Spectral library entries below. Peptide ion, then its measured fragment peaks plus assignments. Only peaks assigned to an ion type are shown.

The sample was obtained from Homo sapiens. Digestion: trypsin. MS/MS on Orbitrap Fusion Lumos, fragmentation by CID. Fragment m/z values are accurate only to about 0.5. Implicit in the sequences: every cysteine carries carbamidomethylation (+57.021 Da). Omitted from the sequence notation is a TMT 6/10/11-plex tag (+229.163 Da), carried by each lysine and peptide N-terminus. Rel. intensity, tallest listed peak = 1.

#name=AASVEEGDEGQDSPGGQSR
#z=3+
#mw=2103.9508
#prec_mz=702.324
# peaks
1504.7 (0.05)[b13]  1174.5 (0.05)[b10]  1117.5 (0.22)[y11 or b9]  988.5 (0.24)[y10 or b8]  965.8 (0.10)[b18++]
931.5 (0.04)[y9]  922.5 (0.11)[b17++]  913.5 (0.16)[b17-H2O++ or y9-H2O]  873.4 (0.08)[b7]  830.0 (0.04)[b15++]
816.5 (0.15)[b6]  803.4 (0.25)[y8]  786.5 (0.04)[y8-H2O isotope]  785.4 (0.09)[y8-H2O]  753.0 (1.00)[b13++]
743.8 (0.05)[b13-H2O++]  709.3 (0.05)[b12++]  689.3 (0.07)[y7 isotope]  688.3 (0.33)[y7]  687.4 (0.14)[b5]
652.0 (0.06)[b11++]  645.4 (0.04)[y13++]  617.0 (0.05)[y12++]  602.3 (0.26)[y6 isotope]  601.4 (0.59)[y6]
587.9 (0.11)[b10++]  559.2 (0.20)[y11++ or b9++]  558.4 (0.12)[b4]  550.3 (0.08)[b9-H2O++ or y11-H2O++]  504.4 (0.04)[y5]
494.8 (0.10)[y10++]  466.2 (0.04)[y9++]  447.2 (0.04)[y4]  262.1 (0.09)[y2]
Match confidence: secure, 99%

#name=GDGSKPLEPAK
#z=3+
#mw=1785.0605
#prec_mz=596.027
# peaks
1242.9 (0.07)[b8]  883.6 (0.30)[y6]  706.0 (0.10)[b10++]  693.0 (0.58)[y9++]  673.4 (0.08)[y4]
670.4 (0.09)[b9++]  622.0 (1.00)[b8++]  590.1 (0.08)[precursor-H2O+++]  557.3 (0.30)[b7++]  546.1 (0.09)[b4]
545.3 (0.09)[y3 isotope]  544.4 (0.79)[y3]  452.5 (0.34)[b5++]  447.3 (0.08)[y2]  402.3 (0.18)[b2]
376.2 (0.53)[y1]  230.2 (0.16)[b3++]
Match confidence: secure, 99%